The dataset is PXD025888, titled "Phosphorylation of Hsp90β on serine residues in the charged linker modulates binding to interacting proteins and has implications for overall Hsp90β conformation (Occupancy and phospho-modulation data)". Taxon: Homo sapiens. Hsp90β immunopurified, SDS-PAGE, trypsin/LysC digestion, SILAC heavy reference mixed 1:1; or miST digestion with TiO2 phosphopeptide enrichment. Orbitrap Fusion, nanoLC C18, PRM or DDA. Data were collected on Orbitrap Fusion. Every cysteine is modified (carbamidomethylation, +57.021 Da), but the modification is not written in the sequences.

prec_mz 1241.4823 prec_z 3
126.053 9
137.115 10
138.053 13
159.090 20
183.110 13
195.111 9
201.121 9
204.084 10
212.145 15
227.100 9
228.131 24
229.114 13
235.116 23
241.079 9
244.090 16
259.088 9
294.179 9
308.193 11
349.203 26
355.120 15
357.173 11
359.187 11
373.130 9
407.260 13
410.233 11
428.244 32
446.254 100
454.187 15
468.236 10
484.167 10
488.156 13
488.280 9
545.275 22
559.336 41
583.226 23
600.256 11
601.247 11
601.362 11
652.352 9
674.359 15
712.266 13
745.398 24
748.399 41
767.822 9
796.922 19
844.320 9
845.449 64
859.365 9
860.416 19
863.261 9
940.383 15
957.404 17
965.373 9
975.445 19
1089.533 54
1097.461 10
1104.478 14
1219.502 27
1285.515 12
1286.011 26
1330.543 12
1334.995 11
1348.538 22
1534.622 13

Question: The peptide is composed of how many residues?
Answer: The peptide has 33 residues.

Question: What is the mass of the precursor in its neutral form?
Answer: The value is 3721.425 Da, the product of (m/z − 1.00728) and 3.

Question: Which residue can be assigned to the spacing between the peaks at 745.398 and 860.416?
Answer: Observed 115.018, residue mass 115.027, matched to aspartate (D).

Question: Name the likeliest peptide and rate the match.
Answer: GAVENEEDLPELS[Phospho]DS[Phospho]GDEAAWEDEDDADLPHGK[Label:13C(6)15N(2)] (confident)

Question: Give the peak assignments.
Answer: y4 (446.254); y5 (559.336); y4-H2O (428.244); y11 (1219.502); y3 (349.203); b3 (228.131); y7 (745.398); int PH (235.116); b6-NH3 (583.226); y12 (1348.538); W immonium (159.090); y8 (860.416); y9 (975.445); b9 (957.404); int EN (244.090); b9-NH3 (940.383); b5-NH3 (454.187); int ENE-H2O (355.120); y6 (674.359); y2 (212.145); y10 (1104.478); int VE (229.114); b7-NH3 (712.266); int NEED (488.156); y13 (1534.622); y12-H2O (1330.543); b4 (357.173); y11-H2O^2+ (601.247); b6 (600.256); y1-H2O (137.115); int PE (227.100); int EE (259.088); b8 (844.320); int VE-CO (201.121); y13^2+ (767.822); int ENE (373.130); int EE-H2O (241.079)

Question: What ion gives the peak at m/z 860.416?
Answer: The identity of the m/z 860.416 peak is y8: the last 8 residues (DADLPHGK), charge 1+.

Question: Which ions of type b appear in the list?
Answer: b3, b4, b6, b8 and b9.